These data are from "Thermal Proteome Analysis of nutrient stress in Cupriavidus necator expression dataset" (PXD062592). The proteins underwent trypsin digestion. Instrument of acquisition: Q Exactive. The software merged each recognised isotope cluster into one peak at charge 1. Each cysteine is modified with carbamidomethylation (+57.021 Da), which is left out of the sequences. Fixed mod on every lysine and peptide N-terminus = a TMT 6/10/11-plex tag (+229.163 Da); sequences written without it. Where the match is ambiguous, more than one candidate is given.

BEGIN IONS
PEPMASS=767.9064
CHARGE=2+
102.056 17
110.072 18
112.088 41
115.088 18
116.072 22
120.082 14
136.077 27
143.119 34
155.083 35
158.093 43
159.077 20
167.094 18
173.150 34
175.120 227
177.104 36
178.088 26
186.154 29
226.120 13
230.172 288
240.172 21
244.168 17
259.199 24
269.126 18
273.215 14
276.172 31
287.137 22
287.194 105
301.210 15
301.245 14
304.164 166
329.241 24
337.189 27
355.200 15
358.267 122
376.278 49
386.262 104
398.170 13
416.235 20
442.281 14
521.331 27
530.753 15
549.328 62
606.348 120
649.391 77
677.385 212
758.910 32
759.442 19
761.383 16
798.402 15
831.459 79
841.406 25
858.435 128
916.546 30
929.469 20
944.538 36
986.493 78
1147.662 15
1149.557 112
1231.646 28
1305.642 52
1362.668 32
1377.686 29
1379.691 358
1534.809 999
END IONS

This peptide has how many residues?
Its length is 13 residues.

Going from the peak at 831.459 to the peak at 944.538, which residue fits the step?
The separation is 113.079, consistent with leucine or isoleucine (L/I) at residue mass 113.084.

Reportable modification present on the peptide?
Yes. To report: deamidation on Q12.

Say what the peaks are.
ion	m/z
immonium E	102.056
immonium R-NH3	112.088
immonium Y	136.077
int(PG)	155.083
y1-NH3+	158.093
int(SA)	159.077
y1+	175.120
int(GAP)	226.120
tag ion	230.172
a1+	259.199
y2-NH3+	287.137
b1+	287.194
y2+	304.164
int(PGIS)	355.200
a2+	358.267
b2+	386.262
a3+	521.331
b3+	549.328
b4+	606.348
a5+	649.391
b5+	677.385
prec-H2O++	758.910
y7+	761.383
b7+	831.459
y8-NH3+	841.406
y8+	858.435
a8+	916.546
y9+	929.469
b8+	944.538
y10+	986.493
y11+	1149.557
b11+	1231.646
prec+	1534.809

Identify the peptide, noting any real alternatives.
GVYGAPGISAEQ[+0.9840]R
Conf.: 99%
Other candidates: n/a

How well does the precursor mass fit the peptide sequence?
m/z (calc) = 767.9068; error = -0.5 ppm.

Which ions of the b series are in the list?
b1, b2, b3, b4, b5, b7, b8 and b11.

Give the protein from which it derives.
Probable extra-cytoplasmic solute receptor,putative component of transport system, tripartite tricarboxylate transport (TTT) family (H16_A3718, Q0K5E7), residues 253 to 265.